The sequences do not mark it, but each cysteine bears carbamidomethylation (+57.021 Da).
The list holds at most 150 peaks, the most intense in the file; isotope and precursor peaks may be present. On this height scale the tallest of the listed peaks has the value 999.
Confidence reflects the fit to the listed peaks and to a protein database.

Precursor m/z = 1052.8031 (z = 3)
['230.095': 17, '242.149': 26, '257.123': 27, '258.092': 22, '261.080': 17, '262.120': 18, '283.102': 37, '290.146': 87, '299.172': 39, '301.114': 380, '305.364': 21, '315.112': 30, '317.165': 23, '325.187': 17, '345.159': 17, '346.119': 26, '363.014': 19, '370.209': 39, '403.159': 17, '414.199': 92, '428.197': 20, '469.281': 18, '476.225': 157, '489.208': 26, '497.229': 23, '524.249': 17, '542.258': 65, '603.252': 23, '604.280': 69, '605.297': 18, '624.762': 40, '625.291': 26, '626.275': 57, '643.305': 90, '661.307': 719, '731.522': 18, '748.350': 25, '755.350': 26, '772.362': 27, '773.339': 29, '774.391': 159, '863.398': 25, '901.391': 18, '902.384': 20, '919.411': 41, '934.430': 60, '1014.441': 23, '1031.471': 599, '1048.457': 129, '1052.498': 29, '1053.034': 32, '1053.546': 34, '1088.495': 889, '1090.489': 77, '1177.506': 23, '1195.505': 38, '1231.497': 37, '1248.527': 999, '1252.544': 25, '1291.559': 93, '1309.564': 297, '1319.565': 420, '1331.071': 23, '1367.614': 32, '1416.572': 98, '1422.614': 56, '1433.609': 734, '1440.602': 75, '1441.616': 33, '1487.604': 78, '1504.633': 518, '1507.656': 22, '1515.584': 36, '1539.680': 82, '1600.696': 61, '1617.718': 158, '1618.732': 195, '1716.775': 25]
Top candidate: DGQLQTFEEFGGMVLANACGPCIGQWDR
Estimated confidence: 0.99
Theoretical neutral mass: 3155.3899 Da
Precursor error: -0.8 ppm
Share of listed intensity explained: 93%
Bond coverage: 22 of 27
Fragment ions: 230.095: PC-CO internal, 242.149: QL internal, 257.123: ANA internal, 258.092: PC internal, 262.120: FGG internal, 283.102: b3-H2O, 290.146: y2, 299.172: GQL internal, 301.114: b3, 315.112: CGP internal, 345.159: GGMV internal, 346.119: NAC internal, 370.209: QLQ internal, 414.199: b4, 428.197: GPCI internal, 476.225: y3, 524.249: b5-H2O, 542.258: b5, 604.280: y4, 624.762: y10++, 625.291: b6-H2O, 626.275: b6-NH3, 643.305: b6, 661.307: y5, 772.362: b7-H2O, 773.339: b7-NH3, 774.391: y6, 901.391: b8-H2O, 902.384: b8-NH3, 919.411: b8, 934.430: y7, 1014.441: y8-NH3, 1031.471: y8, 1048.457: b9, 1088.495: y9, 1177.506: b10-H2O, 1231.497: y10-NH3, 1248.527: y10, 1252.544: b11, 1291.559: b12-H2O, 1309.564: b12, 1319.565: y11, 1416.572: y12-NH3, 1422.614: b13-H2O, 1433.609: y12, 1440.602: b13, 1441.616: b13 M+1, 1487.604: y13-NH3, 1504.633: y13, 1539.680: b14, 1600.696: y14-NH3, 1617.718: y14, 1618.732: y14 M+1, 1716.775: y15

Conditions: The sample analysed here came from Verticillium dahliae JR2. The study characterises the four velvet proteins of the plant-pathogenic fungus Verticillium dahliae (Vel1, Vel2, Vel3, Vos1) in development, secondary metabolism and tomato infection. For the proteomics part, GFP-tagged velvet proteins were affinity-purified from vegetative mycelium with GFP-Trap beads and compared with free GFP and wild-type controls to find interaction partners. Conditions of this sample: strain: JR2; material: mycelium; medium: potato dextrose medium; time: 72 h growth; extract: GFP-Trap affinity pull-down. For digestion, trypsin was used. The instrument in this experiment was Q Exactive HF. Where isotope peaks gave a fragment's charge, it was converted to its singly charged m/z.